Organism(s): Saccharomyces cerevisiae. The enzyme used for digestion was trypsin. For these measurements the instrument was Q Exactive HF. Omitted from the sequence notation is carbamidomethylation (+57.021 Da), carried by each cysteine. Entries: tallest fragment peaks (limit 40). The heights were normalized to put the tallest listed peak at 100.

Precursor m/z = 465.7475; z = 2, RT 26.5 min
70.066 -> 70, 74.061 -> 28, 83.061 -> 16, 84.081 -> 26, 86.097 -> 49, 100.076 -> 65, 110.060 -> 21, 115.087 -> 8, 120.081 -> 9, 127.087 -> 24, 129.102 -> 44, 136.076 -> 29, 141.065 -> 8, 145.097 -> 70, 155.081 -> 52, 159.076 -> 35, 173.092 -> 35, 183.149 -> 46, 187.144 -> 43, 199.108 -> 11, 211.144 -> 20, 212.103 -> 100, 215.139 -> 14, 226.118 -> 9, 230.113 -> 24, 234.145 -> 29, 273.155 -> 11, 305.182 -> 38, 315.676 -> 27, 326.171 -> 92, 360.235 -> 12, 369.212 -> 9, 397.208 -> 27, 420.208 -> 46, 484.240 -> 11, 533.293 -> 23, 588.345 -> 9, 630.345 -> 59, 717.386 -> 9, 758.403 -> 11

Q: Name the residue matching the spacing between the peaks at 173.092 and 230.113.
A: The gap equals 57.021 and corresponds to glycine (G), which has a residue mass of 57.021.

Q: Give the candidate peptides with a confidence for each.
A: ATGAPLDASK
Chance of being right: 99%

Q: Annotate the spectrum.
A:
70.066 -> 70 [immonium P], 74.061 -> 28 [immonium T], 83.061 -> 16 [?], 84.081 -> 26 [immonium K-NH3], 86.097 -> 49 [immonium L/I], 100.076 -> 65 [?], 110.060 -> 21 [?], 115.087 -> 8 [?], 120.081 -> 9 [?], 127.087 -> 24 [?], 129.102 -> 44 [y1-H2O+], 136.076 -> 29 [?], 141.065 -> 8 [int(TG-H2O)], 145.097 -> 70 [a2+], 155.081 -> 52 [b2-H2O+], 159.076 -> 35 [int(TG)], 173.092 -> 35 [b2+], 183.149 -> 46 [int(PL-CO)], 187.144 -> 43 [?], 199.108 -> 11 [?], 211.144 -> 20 [int(PL)], 212.103 -> 100 [b3-H2O+], 215.139 -> 14 [?], 226.118 -> 9 [int(GAP)], 230.113 -> 24 [b3+], 234.145 -> 29 [y2+], 273.155 -> 11 [?], 305.182 -> 38 [y3+], 315.676 -> 27 [y6++], 326.171 -> 92 [int(PLD)], 360.235 -> 12 [?], 369.212 -> 9 [?], 397.208 -> 27 [int(APLD)], 420.208 -> 46 [y4+], 484.240 -> 11 [int(PLDAS)], 533.293 -> 23 [y5+], 588.345 -> 9 [?], 630.345 -> 59 [y6+], 717.386 -> 9 [?], 758.403 -> 11 [y8+]

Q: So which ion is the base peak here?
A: The ion at m/z 212.103 is b3-H2O+, corresponding to the first 3 residues (ATG), charge 1+ after loss of water.

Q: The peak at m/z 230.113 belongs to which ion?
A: The ion observed at m/z 230.113 is b3+. It represents the first 3 residues (ATG), charge 1+.